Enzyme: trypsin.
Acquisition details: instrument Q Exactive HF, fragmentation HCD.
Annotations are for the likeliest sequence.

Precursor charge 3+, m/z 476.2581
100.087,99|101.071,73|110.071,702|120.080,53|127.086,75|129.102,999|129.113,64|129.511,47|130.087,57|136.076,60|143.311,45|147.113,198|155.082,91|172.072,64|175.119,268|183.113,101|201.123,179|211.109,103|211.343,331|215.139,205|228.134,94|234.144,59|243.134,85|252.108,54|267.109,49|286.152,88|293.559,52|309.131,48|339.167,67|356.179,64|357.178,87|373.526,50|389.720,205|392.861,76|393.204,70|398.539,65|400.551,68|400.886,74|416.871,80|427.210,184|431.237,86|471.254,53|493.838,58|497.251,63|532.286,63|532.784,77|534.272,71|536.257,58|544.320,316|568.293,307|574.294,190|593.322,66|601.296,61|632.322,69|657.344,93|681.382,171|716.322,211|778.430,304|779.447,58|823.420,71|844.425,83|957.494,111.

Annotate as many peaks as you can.
129.102: y1-H2O, 110.071: immonium H, 716.322: y6, 215.139: a2, 147.113: y1, 957.494: y8, 657.344: y11^2+, 357.178: internal EVQ, 243.134: b2, 844.425: y7, 101.071: immonium Q, 534.272: y9-H2O^2+, 632.322: b11-NH3^2+, 339.167: internal EVQ-H2O, 601.296: y5, 234.144: y2, 130.087: y1-NH3

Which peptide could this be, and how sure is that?
#1 IEVQLKN[Deamidated]EHTSK 99%

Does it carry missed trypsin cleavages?
The peptide has 1, after K6.

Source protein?
Vitamin K-dependent protein S (PROS1, P07225), residues 359 to 370.

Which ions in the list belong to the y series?
y1, y2, y5, y6, y7, y8 and y11.